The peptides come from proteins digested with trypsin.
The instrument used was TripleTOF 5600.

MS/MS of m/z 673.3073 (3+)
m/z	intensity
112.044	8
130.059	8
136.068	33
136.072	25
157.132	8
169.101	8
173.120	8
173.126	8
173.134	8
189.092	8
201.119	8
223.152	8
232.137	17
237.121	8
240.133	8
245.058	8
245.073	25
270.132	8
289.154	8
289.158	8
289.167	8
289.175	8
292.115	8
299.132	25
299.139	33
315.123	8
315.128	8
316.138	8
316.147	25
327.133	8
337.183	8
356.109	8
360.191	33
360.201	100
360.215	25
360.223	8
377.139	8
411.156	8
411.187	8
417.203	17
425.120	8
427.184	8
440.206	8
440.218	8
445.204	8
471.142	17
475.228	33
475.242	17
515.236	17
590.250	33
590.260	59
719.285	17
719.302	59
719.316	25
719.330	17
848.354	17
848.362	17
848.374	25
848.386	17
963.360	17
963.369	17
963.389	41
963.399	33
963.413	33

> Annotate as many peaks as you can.
232.137 -> y2; 289.158 -> y3; 360.201 -> y4; 475.228 -> y5; 590.250 -> y6; 719.302 -> y7; 848.354 -> y8; 963.369 -> y9; 327.133 -> b2; 299.139 -> a2; 417.203 -> internal TSLD

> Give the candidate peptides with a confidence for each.
* YYQGELTSLDEEDDAGGR: 0.99

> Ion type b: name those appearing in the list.
b2.